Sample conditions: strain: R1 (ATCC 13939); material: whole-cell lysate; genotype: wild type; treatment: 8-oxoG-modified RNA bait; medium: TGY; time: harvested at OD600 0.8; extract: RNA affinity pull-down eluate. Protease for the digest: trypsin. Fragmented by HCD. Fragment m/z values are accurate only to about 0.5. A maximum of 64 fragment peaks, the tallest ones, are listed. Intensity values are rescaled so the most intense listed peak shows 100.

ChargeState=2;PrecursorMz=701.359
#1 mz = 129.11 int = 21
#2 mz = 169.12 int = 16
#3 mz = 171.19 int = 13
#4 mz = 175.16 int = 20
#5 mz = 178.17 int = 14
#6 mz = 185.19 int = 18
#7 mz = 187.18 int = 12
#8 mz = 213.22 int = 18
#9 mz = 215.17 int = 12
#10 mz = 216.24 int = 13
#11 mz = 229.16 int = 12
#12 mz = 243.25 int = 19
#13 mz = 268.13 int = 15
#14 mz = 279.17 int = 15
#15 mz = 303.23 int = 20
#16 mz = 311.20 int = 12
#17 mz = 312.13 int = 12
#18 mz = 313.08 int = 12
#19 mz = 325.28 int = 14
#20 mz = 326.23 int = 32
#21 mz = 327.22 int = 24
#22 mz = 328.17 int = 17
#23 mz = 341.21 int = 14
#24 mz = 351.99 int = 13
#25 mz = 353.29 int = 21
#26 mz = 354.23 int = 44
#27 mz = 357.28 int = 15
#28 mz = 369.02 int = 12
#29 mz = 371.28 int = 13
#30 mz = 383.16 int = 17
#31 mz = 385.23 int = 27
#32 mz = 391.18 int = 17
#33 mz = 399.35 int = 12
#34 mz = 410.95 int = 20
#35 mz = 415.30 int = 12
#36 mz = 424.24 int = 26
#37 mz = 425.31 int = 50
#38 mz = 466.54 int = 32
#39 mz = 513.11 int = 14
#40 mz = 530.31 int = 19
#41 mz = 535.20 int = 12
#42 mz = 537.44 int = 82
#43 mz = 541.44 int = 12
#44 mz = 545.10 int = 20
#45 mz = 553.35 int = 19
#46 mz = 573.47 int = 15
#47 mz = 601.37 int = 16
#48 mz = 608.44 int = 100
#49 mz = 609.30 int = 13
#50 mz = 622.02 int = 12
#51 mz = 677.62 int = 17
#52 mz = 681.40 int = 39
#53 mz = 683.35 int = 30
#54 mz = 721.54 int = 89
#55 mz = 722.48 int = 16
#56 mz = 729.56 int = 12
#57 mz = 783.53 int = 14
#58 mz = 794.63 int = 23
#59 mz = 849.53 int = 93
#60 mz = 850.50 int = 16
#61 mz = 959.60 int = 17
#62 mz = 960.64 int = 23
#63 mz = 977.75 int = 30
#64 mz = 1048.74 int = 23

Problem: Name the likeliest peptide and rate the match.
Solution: [Gln->pyro-Glu]-QEIAQQLAAYGAR (very strong, 99%)

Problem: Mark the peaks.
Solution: {"608.44": "y6", "849.53": "y8", "721.54": "y7", "537.44": "y5", "425.31": "b4", "354.23": "b3", "681.40": "b6", "466.54": "y4", "326.23": "a3", "977.75": "y9", "960.64": "y9-NH3", "1048.74": "y10", "794.63": "b7", "303.23": "y3", "175.16": "y1", "553.35": "b5", "213.22": "a2", "722.48": "y7 isotope", "850.50": "y8 isotope", "609.30": "y6 isotope", "229.16": "y2-NH3"}

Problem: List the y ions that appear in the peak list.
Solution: y1, y3, y4, y5, y6, y7, y8, y9 and y10.

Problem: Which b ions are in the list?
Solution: b3, b4, b5, b6 and b7.

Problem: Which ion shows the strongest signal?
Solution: That peak, m/z 608.44, is y6: the last 6 residues (AAYGAR), charge 1+.